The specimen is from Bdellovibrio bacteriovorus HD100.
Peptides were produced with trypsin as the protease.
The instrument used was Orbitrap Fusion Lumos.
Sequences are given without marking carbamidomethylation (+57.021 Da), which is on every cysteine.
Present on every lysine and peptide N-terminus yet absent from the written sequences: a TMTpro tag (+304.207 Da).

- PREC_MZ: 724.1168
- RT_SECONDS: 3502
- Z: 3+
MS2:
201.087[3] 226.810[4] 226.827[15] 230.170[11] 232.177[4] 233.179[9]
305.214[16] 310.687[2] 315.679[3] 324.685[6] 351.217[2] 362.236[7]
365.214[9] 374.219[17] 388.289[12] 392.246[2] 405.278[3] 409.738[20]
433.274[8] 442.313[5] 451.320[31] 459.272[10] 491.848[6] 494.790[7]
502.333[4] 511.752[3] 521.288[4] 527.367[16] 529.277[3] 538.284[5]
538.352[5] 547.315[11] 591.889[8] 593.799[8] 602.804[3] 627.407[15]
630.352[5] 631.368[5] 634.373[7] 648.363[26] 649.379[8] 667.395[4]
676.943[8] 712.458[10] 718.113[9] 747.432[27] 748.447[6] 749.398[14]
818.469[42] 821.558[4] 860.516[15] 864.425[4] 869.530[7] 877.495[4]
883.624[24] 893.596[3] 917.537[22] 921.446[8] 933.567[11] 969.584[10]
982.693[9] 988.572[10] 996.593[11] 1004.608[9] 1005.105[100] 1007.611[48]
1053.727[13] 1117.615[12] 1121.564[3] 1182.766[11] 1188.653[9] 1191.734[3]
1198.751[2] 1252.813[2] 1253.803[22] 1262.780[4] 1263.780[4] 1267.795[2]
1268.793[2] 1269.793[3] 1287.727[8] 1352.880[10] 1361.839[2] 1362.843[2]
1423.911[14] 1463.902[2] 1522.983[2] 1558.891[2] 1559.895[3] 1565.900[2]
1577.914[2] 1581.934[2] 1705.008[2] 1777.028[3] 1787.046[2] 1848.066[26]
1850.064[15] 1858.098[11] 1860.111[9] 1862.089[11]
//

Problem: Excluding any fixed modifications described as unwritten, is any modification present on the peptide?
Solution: None to report.

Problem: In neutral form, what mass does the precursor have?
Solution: 2169.329 Da, obtained as 3 × (m/z − 1.00728).

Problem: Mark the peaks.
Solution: 451.320: y1 +K | 883.624: y2 +K | 442.313: y2++ | 982.693: y3 +V | 491.848: y3++ | 1053.727: y4 +A | 527.367: y4++ | 1182.766: y5 +E | 591.889: y5++ | 1253.803: y6 +A | 627.407: y6++ | 1352.880: y7 +V | 676.943: y7++ | 1423.911: y8 +A | 712.458: y8++ | 1522.983: y9 +V | 362.236: b1 +G | 433.274: b2 +A | 547.315: b3 +N | 648.363: b4 +T | 747.432: b5 +V | 818.469: b6 +A | 917.537: b7 +V | 988.572: b8 +A | 1117.615: b9 +E | 1188.653: b10 +A | 1287.727: b11 +V | 860.516: b12++ +K | 630.352: b4-H2O | 405.278: a2 | 718.113: prec-H2O+++ | 201.087: int(AE) | 305.214: intact tag

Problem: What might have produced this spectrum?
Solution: GANTVAVAEAVKK (0.99)

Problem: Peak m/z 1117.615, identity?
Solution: That peak, m/z 1117.615, is b9: the first 9 residues (GANTVAVAE), charge 1+.

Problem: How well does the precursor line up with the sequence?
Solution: The theoretical m/z is 724.1174, which gives an error of -0.8 ppm.